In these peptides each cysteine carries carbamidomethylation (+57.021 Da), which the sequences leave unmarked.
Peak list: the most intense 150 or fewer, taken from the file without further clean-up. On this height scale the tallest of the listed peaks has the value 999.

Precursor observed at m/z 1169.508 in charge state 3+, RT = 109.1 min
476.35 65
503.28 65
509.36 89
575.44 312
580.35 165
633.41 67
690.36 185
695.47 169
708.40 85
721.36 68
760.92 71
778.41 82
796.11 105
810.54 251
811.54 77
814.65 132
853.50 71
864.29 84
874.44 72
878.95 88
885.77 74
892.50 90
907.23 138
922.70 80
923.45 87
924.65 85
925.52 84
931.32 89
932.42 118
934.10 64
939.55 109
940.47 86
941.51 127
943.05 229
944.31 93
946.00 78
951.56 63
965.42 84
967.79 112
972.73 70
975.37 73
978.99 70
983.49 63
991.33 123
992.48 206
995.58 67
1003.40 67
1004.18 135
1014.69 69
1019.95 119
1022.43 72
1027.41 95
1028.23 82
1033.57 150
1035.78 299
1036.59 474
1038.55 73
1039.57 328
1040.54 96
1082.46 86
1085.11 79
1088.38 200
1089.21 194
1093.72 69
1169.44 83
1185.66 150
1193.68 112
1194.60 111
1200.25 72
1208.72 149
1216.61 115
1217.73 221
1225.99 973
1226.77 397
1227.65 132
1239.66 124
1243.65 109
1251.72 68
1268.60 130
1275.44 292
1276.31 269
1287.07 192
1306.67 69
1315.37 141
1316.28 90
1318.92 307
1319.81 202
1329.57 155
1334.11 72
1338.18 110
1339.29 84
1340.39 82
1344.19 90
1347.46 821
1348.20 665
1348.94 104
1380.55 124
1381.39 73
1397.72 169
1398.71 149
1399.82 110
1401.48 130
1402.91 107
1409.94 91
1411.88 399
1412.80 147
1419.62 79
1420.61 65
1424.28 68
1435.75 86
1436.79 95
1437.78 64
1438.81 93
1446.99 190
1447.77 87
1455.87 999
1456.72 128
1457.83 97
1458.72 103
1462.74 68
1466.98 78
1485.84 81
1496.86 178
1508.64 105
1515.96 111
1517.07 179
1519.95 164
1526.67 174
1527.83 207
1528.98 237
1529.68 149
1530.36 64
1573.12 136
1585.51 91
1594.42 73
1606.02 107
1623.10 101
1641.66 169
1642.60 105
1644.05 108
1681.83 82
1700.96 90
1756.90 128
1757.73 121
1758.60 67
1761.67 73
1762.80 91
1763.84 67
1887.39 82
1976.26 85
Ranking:
1. YGTEFSEGSVNPPASVKDDEGNEM(+15.99)EMDVIESK (confidence 0.85)
2. YGTEFSEGSVNPPASVKDDEGNEMEM(+15.99)DVIESK (confidence 0.15)
Molecular formula: C146H224N36O60S2; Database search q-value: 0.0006; Protein match: Uncharacterized protein (B9G79_07195, A0A1Z3N7B4); Residues: 118-149; Protein's organism: Bdellovibrio bacteriovorus; Stretches of unproven order: Y1-G2, T3-E4, F5-S6, N11-P12, P13-A14, G21-M26, E30-K32
Ions assigned (top candidate): y4 = 476.35, y5 = 575.44, b5-18 = 580.35, y6 = 690.36, b8-18 = 853.50, y16^2 = 943.05, y17-18^2 = 983.49, b19^2 = 991.33, y17^2 = 992.48, b10-18 = 1039.57, b10-18 isotope = 1040.54, y22^2 = 1225.99, b12-17 = 1251.72, b12 = 1268.60, y23^2 = 1275.44, y24^2 = 1318.92, y25^2 = 1347.46, y12 = 1397.72, y12 isotope = 1398.71, y26^2 = 1411.88, b14-17 = 1419.62, b14-17 isotope = 1420.61, b14 = 1436.79, b14 isotope = 1437.78, b27^2 = 1466.98, y13 = 1526.67, y13 isotope = 1527.83, y28^2 = 1528.98, b29^2 = 1573.12, y14 = 1641.66, y14 isotope = 1642.60, y30^2 = 1644.05, y15 = 1756.90, y15 isotope = 1757.73

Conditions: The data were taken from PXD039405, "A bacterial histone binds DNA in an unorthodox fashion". Conditions of this sample: organism: Bdellovibrio bacteriovorus; material: cells; extract: sucrose gradient top fraction (soluble cytosolic proteins); method: LTQ Orbitrap Velos, CID, 120 min stepped gradient. The sample was digested using trypsin. Ion dissociation was performed by CID. Fragment tolerance: 0.5 m/z.